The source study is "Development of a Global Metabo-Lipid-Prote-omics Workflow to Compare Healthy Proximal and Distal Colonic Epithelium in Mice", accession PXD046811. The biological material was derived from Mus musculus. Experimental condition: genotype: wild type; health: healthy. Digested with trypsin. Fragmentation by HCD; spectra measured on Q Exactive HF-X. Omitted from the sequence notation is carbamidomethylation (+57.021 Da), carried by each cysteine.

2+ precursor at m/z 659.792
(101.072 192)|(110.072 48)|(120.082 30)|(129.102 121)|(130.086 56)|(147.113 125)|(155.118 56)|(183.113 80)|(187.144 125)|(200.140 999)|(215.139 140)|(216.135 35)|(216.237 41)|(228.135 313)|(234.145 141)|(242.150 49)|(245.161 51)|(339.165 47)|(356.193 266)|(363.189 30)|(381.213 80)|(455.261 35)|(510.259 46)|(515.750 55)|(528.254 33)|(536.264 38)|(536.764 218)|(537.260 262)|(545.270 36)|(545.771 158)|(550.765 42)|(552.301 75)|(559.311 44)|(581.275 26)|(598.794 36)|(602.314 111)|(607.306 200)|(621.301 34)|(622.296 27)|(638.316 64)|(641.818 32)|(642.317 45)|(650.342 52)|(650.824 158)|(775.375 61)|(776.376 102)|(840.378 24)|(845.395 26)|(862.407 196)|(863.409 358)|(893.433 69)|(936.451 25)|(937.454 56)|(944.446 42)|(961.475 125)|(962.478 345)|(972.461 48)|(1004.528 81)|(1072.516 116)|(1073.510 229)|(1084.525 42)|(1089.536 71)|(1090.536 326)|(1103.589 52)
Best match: GACHGQTGMFPR, medium, 75%; or something unlisted, very low, 25%
Measured neutral mass: 1317.569 Da
Peak annotations: 607.306 (y5); 893.433 (y8); 515.750 (y9++); 101.072 (a2); 110.072 (immonium H); 120.082 (immonium F)
Likely co-fragmented peptide: NIQVSHQEFSK, charge 2, m/z 658.84; its peaks: 147.113 (y1); 228.135 (b2); 234.145 (y2); 356.193 (b3); 381.213 (y3); 455.261 (b4); 510.259 (y4); 638.316 (y5); 775.375 (y6); 862.407 (y7); 936.451 (b8); 961.475 (y8); 1089.536 (y9)